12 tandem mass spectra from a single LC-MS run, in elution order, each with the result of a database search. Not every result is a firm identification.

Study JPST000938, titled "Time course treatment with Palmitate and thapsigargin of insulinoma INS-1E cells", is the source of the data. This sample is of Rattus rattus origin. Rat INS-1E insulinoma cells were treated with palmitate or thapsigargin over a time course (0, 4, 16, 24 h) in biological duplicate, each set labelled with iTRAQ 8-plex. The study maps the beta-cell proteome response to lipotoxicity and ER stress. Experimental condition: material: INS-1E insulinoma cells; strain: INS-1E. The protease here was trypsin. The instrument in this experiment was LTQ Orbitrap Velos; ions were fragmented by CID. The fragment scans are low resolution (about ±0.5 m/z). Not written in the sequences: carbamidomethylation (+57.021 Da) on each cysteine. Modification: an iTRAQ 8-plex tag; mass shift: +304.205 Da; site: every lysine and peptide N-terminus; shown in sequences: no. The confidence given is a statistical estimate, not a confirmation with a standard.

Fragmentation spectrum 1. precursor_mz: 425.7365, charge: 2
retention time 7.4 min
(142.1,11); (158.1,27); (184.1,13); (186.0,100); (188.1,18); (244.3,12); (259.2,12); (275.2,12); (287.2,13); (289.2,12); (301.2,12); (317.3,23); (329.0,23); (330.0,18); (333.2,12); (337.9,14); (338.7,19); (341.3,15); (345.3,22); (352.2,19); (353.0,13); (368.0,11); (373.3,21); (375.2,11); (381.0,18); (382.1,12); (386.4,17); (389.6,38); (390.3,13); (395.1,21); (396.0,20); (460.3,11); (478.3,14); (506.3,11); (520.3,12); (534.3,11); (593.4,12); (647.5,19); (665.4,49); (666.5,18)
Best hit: no peptide assigned

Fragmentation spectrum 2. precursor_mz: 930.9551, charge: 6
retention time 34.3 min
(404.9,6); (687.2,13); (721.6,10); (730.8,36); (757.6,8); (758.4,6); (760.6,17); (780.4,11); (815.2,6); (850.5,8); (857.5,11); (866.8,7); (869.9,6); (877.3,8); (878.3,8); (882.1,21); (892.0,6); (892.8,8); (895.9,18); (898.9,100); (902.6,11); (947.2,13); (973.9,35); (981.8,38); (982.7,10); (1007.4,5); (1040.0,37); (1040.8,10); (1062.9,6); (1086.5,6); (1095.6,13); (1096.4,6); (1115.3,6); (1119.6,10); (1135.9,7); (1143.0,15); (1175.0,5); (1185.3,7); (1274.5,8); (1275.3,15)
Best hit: no reliable match

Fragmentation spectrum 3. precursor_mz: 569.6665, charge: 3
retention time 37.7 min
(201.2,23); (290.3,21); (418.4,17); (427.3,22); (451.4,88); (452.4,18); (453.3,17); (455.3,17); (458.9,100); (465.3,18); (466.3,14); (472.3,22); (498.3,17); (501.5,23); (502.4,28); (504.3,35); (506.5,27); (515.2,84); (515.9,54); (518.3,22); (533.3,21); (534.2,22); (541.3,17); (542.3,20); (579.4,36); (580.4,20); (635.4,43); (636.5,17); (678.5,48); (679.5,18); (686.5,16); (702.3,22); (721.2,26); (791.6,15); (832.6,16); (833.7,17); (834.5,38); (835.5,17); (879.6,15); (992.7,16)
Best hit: no reliable match

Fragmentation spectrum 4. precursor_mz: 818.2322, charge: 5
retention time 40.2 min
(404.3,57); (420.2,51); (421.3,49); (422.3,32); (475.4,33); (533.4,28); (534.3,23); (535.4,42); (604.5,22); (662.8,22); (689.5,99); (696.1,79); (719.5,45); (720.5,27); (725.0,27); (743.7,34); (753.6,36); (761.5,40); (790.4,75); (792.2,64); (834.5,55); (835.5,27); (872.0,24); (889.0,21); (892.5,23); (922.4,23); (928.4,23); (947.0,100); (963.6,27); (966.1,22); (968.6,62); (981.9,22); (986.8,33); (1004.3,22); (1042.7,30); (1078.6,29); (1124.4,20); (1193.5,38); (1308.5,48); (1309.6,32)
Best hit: no peptide assigned

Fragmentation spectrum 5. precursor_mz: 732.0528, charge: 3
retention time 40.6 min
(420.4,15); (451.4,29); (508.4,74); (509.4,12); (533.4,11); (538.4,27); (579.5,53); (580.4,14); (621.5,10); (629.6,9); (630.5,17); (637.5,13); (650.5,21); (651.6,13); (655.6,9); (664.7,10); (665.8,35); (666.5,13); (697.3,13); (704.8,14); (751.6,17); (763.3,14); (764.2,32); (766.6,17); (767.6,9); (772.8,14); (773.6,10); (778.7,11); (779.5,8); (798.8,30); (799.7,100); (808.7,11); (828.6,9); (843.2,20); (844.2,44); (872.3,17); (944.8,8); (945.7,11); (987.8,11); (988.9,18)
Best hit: unidentified

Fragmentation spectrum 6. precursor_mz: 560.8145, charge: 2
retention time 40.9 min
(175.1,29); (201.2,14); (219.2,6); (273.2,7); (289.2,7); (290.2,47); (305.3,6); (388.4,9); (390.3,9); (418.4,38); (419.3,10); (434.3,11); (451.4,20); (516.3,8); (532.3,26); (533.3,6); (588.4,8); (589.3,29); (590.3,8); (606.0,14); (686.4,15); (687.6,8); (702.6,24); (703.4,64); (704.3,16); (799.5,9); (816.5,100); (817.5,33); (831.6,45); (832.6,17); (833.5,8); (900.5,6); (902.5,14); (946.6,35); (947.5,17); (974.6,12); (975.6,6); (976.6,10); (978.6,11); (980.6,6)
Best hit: LNGLEDR 75%; LNALDDR 10%
What each peak is, taking the likeliest candidate:
703.4	y6
290.2	y2
831.6	b5
418.4	b1
946.6	b6
175.1	y1
589.3	y5 or b3
532.3	y4 or b2
702.6	b4
947.5	b6 iso1
832.6	b5 iso1
704.3	y6 iso1
686.4	y6-NH3
390.3	a1
273.2	y2-NH3

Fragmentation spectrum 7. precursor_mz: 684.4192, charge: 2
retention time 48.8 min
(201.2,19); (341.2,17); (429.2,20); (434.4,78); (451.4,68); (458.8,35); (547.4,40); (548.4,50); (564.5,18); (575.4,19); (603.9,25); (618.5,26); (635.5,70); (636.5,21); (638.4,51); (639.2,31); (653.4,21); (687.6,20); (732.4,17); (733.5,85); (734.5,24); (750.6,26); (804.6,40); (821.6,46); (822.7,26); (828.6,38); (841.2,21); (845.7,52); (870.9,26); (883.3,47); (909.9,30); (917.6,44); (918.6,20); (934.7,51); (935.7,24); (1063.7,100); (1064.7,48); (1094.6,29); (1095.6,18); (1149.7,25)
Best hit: EIADAIK 90%
What each peak is:
733.5	b4
434.4	b1
635.5	y3
451.4	y1
934.7	y6
821.6	y5
917.6	b6
547.4	b2
804.6	b5
750.6	y4
618.5	b3
822.7	y5 iso1
935.7	y6 iso1
734.5	b4 iso1
636.5	y3 iso1
918.6	b6 iso1
564.5	y2

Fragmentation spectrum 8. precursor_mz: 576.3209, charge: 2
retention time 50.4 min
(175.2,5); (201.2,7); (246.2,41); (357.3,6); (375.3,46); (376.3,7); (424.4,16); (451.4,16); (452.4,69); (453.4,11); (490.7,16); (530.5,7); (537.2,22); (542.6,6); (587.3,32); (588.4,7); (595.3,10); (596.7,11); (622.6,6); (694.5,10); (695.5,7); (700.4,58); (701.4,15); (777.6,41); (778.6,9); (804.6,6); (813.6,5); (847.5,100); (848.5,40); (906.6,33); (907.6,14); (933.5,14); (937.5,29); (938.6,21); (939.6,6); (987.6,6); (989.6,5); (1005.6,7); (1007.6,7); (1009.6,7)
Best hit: FLPDEAR 99%
What each peak is:
452.4	b1
700.4	y6
375.3	y3
777.6	b4
246.2	y2
906.6	b5
587.3	y5
424.4	a1
701.4	y6 iso1
907.6	b5 iso1
453.4	b1 iso1
778.6	b4 iso1
376.3	y3 iso1
588.4	y5 iso1
357.3	y3-H2O
175.2	y1

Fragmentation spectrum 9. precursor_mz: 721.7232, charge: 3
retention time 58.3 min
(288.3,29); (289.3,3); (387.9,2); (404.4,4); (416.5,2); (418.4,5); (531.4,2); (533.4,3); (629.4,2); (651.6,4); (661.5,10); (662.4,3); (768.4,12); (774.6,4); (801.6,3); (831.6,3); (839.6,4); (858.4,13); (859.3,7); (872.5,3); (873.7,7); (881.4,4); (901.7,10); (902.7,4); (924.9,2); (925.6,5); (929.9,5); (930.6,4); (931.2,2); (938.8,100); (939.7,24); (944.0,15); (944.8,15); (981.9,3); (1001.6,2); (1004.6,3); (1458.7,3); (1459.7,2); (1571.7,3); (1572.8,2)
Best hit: ILVCAPSNSAADLVCLR 50%; LLQSEESSSRLPEDIR 15%
What each peak is, taking the likeliest candidate:
938.8	b15++
288.3	y2
858.4	b14++
873.7	y16++
418.4	b1
1004.6	y9
531.4	b2

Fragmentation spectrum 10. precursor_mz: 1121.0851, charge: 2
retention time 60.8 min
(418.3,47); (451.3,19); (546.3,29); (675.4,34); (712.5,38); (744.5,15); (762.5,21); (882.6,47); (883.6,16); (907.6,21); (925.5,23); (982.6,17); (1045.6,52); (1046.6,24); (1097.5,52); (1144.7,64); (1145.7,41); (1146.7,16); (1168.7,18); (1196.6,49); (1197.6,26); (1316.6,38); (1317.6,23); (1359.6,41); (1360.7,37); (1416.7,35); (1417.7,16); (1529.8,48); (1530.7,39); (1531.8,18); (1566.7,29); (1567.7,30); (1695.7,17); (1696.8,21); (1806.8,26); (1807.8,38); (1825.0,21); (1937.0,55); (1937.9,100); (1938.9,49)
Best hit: IQESYGDVYGICTK 99%
What each peak is:
1144.7	y7
1097.5	b7
1045.6	y6
1196.6	b8
1529.8	b11
882.6	y5
418.3	b1
1145.7	y7 iso1
1359.6	b9
1530.7	b11 iso1
1316.6	y9
712.5	y3
1360.7	b9 iso1
1416.7	b10
675.4	b3
1567.7	y11 iso1
1566.7	y11
546.3	b2
1197.6	b8 iso1
1806.8	y13-NH3
1046.6	y6 iso1
925.5	b5
1317.6	y9 iso1
762.5	b4
907.6	b5-H2O
1696.8	y12 iso1
451.3	y1
1168.7	a8
982.6	b6
1695.7	y12
1417.7	b10 iso1
883.6	y5 iso1
744.5	b4-H2O

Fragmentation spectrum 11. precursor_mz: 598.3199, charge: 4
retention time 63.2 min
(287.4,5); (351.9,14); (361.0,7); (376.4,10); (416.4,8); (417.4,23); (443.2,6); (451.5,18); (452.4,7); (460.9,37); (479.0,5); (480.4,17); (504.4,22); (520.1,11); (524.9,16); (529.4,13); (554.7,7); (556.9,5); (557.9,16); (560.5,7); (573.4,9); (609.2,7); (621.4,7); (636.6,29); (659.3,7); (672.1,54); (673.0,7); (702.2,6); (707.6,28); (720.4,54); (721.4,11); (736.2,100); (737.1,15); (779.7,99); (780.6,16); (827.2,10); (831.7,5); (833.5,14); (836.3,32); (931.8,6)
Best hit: AQSELSGAADEAARAEIQIR 99%
What each peak is:
736.2	y14++
779.7	y15++
720.4	b4
672.1	y12++
460.9	b6++
836.3	y16++
636.6	y11++
707.6	y13++
417.4	b5++
504.4	b2
524.9	b8++
557.9	y16+++
833.5	b5
529.4	y4
721.4	b4 iso1
520.1	y15+++
376.4	b1
827.2	y16-H2O++
573.4	b3-H2O
416.4	y3
931.8	b16++
479.0	y8++
831.7	b14++

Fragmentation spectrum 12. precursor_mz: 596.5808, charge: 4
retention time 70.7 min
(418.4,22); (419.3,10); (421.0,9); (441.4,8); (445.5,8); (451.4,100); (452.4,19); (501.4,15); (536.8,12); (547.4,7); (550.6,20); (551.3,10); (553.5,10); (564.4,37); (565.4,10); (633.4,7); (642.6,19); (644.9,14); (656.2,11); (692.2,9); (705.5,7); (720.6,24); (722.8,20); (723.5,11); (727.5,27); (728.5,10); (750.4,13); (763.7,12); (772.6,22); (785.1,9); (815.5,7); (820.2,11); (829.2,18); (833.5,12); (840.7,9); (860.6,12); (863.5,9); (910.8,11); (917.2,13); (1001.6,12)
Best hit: LYSM(ox)EGVGTDAVIYLK 99%
What each peak is:
451.4	y1
564.4	y2
727.5	y3
720.6	y11++
418.4	b1
772.6	b12++
642.6	y9++
452.4	y1 iso1
829.2	b13++
1001.6	b6
763.7	b12-H2O++
910.8	b14++
553.5	a2
565.4	y2 iso1
728.5	y3 iso1
840.7	y4
692.2	y10++
421.0	y4++
785.1	y12++
547.4	y2-NH3
815.5	b4
633.4	y9-H2O++